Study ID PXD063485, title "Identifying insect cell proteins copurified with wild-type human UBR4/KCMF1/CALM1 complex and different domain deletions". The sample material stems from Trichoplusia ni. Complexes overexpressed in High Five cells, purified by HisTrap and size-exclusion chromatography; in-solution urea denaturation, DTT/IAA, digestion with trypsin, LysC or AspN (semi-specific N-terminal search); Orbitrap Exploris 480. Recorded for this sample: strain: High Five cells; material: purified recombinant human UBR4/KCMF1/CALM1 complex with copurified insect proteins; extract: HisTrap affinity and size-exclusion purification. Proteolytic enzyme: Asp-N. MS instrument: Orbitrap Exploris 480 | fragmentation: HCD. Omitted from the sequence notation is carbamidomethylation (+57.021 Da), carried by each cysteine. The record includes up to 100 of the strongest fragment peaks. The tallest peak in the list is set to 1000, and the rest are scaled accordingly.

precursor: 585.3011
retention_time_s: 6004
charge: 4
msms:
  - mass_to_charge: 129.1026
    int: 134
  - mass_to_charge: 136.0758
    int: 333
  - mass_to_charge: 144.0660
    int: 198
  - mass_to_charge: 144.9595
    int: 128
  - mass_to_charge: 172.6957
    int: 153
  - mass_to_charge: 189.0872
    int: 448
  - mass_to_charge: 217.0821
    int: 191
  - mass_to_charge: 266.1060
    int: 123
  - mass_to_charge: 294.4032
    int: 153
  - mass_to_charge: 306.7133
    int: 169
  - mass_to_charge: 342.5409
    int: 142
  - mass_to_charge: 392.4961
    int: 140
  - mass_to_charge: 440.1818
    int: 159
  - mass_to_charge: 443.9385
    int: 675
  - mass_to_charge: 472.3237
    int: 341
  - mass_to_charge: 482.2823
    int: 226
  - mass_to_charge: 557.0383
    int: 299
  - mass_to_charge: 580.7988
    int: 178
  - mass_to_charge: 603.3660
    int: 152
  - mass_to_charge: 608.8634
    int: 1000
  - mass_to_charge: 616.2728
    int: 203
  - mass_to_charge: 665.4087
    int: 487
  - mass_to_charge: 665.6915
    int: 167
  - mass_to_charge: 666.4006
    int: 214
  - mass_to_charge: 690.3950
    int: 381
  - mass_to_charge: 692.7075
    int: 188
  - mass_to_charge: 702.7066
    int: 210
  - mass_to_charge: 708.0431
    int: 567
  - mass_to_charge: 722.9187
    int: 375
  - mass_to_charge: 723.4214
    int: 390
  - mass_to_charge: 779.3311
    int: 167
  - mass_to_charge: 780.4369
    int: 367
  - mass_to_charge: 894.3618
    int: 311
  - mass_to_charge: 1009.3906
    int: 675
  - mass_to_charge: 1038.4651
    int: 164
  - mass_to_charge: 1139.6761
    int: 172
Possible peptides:
  DTQRDYDDIKREISMLRAL 99%
Calculated monoisotopic mass: 2337.1747 Da
Error: +0.3 ppm
Explained intensity: 72%
Bond coverage: 9 of 18
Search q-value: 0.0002
Observed mass: 2337.175 Da
Peak labels:
136.08  immonium Y
189.09  a2
217.08  b2
443.94  y11+++
472.32  y4
482.28  y12+++
580.80  prec-H2O++++
603.37  y5
608.86  y10++
616.27  b5
665.41  y11++
690.40  y6
708.04  y17+++
722.92  y12++
723.42  y12++ M+1
779.33  b6
780.44  y13++
894.36  b7
1009.39  b8